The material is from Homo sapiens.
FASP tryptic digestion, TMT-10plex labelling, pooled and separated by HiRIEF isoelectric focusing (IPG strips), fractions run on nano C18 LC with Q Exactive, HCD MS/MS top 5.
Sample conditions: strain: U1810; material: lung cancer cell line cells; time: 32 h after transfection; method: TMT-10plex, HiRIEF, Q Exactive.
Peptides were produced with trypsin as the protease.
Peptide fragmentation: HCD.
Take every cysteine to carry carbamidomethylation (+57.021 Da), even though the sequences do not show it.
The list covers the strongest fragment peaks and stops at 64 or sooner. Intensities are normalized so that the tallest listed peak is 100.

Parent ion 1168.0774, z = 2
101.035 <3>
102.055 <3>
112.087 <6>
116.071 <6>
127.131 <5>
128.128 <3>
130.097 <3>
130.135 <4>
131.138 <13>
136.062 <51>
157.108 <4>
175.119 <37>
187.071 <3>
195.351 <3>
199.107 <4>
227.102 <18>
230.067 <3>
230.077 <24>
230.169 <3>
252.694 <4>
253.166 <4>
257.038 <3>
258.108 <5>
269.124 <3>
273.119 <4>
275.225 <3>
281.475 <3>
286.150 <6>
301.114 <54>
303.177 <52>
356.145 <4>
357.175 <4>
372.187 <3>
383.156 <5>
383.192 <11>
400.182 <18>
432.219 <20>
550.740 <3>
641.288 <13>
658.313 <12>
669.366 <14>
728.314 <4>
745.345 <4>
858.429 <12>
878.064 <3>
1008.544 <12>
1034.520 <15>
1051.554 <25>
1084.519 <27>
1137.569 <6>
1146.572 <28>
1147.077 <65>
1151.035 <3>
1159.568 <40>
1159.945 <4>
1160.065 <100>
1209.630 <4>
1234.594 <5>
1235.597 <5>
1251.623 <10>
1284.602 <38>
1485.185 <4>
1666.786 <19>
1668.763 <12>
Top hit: [Carbamyl]-GEAVLRPGLDAEPELSPEEQR, near certain, 99%
Mods: carbamylation on the N-terminus
Matched intensity: 70%
Protein's organism: Homo sapiens
Measured neutral mass: 2334.140 Da
Assigned peaks:
1160.065,p-NH3^2 iso1
301.114,b3
303.177,y2
1159.568,p-NH3^2
1284.602,y11
175.119,y1
1084.519,y9
1051.554,b10
230.077,b2
432.219,y3
1666.786,y15
227.102,internal EP
400.182,b4
1034.520,b10-NH3
669.366,b6
641.288,y5-NH3
658.313,y5
858.429,y7
383.192,internal PGLD
1251.623,b12
112.087,R-NH3 immonium
286.150,y2-NH3
1235.597,b12-NH3 iso1
1234.594,b12-NH3
258.108,internal EQ
273.119,a3
357.175,internal GLDA
157.108,y1-H2O
199.107,internal EP-CO
728.314,y6-NH3
745.345,y6
356.145,internal EPE
372.187,a4
101.035,b1
102.055,E immonium
187.071,internal DA